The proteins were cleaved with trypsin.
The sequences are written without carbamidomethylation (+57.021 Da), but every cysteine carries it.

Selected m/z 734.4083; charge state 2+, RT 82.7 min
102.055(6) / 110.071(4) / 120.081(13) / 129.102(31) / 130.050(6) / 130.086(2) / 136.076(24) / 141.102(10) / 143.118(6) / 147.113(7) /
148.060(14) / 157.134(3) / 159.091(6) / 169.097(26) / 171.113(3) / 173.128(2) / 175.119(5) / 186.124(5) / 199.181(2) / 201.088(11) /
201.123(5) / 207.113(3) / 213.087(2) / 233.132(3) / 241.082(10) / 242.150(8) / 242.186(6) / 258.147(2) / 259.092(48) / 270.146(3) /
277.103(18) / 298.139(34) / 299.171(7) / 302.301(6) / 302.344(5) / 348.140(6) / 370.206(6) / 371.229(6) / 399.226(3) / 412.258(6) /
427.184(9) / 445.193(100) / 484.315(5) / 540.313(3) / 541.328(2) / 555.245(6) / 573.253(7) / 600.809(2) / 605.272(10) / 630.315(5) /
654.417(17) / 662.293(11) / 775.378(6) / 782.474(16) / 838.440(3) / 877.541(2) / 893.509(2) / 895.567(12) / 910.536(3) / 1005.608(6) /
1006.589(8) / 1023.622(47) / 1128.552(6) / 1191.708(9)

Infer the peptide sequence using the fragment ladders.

The precursor has m/z 734.4083 and charge 2+, which gives a neutral mass of 1466.802 Da.

y ladder, starting at 19.018 for water plus a proton, read from the C-terminus:
y1 148.060: +129.042 = E
y2 277.103: +129.043 = E
y3 348.140: +71.037 = A
y4 445.193: +97.053 = P
y5 573.253: +128.060 = Q
MH+ minus the last y ion: 894.56 = a gap, not read here

b fragments, read from the N-terminus, starting with one proton (1.007):
b2 242.186: +241.179 = a gap that could be K + L/I
b3 371.229: +129.043 = E
b4 484.315: +113.086 = L/I
b5 541.328: +57.013 = G
b6 654.417: +113.089 = L/I
b7 782.474: +128.057 = Q
b8 895.567: +113.093 = L/I
b9 1023.622: +128.055 = Q
b11 1191.708: +168.086 = a gap that could be A + P
MH+ - H2O - last b ion: 258.09 = a gap consistent with E + E

These steps get as far as [gap 241.179]ELGLQLQPAEE, leaving the gaps open. L stands for leucine or isoleucine, which have the same mass.

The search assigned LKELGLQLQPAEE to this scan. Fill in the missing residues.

Gap 241.179 -> LK (241.179)
Peptide mass: 1466.798 Da (calculated).

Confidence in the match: secure, 99%
What each peak is: imm. E (102.055), y1-H2O (130.050), int(PA-CO) (141.102), int(LG-CO) (143.118), y1 (148.060), int(PA) (169.097), int(LG) (171.113), int(AE) (201.088), int(LQ) (242.150), b2 (242.186), int(KE) (258.147), y2-H2O (259.092), y2 (277.103), int(PAE) (298.139), int(GLQ) (299.171), y3 (348.140), int(QLQ) (370.206), b3 (371.229), int(LGLQ) (412.258), y4-H2O (427.184), y4 (445.193), b4 (484.315), b5 (541.328), y5-H2O (555.245), y5 (573.253), b6 (654.417), b7 (782.474), b8 (895.567), b9-H2O (1005.608), b9-NH3 (1006.589), b9 (1023.622), b11 (1191.708)